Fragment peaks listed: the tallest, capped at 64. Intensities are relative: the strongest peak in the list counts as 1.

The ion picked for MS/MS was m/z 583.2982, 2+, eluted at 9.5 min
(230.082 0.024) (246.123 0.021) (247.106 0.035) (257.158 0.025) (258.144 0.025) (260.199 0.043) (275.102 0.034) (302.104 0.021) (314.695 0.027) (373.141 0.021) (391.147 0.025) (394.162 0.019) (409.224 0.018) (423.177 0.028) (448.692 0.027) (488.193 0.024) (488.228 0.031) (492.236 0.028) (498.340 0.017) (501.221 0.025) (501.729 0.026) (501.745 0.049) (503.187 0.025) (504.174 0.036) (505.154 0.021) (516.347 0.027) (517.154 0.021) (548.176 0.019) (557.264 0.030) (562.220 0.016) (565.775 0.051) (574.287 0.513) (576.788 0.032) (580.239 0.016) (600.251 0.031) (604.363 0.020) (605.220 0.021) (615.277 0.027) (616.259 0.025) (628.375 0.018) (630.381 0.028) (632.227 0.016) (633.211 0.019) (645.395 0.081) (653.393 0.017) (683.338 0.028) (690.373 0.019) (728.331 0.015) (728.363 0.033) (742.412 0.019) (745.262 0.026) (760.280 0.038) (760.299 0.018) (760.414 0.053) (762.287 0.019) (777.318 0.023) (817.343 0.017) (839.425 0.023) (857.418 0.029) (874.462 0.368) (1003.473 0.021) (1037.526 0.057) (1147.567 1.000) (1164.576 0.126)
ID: QYGGDEQKIK (prob. 0.99)
PTMs: none
Molecular formula: C50H80N14O18
Precursor error: +3.7 ppm
Protein match: Sulfate ABC transporter, sulfate-binding protein (BruAb1_0104, Q57FR4)
Organism: Brucella abortus
Peak annotations: precursor-H2O^2 574.287, y8 874.462, y5 645.395, y9 1037.526, y6 760.414, y2 260.199, b5-NH3 504.174, b2-NH3 275.102, y4 516.347, b9-NH3^2 501.729, b5-H2O 503.187, b6-NH3 633.211, y6-H2O 742.412, y7^2 409.224, y5-NH3 628.375, b7-H2O 760.299, y4-H2O 498.340, b6-H2O 632.227

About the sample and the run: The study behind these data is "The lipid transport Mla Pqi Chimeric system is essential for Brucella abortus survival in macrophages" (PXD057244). This sample is of Brucella abortus origin. The sample: material: cell lysate; extract: Strep-tag affinity pull-down of MpcA (MagStrep XT beads). Digestion enzyme: trypsin. Instrument used: timsTOF Pro.